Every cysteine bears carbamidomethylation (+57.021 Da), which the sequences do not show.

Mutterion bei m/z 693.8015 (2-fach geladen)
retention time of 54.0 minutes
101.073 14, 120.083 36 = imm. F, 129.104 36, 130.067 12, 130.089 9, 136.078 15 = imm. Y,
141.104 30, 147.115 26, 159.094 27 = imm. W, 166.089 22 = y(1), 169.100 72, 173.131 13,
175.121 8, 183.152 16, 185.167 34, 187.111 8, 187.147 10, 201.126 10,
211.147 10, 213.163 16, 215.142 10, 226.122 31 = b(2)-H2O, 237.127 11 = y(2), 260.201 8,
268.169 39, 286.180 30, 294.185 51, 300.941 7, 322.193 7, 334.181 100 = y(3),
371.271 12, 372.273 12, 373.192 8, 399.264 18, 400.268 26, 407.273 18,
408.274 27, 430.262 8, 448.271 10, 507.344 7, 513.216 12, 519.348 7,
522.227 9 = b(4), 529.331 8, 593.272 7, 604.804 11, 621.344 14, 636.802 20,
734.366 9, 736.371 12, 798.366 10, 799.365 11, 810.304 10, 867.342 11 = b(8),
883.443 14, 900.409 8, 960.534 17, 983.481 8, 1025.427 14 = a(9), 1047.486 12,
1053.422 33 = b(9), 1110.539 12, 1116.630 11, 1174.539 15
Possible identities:
- DKYDAGCGWPAF [99%]
Modified residues: only the fixed ones | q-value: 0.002 | Neutral mass: 1385.588 Da

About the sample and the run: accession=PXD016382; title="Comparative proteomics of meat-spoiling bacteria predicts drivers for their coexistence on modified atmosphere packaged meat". Conditions of this sample: material: bacterial cells; medium: meat simulation medium; time: exponential growth phase. The proteins had been digested by trypsin. Data were collected with HCD fragmentation on Q Exactive HF-X.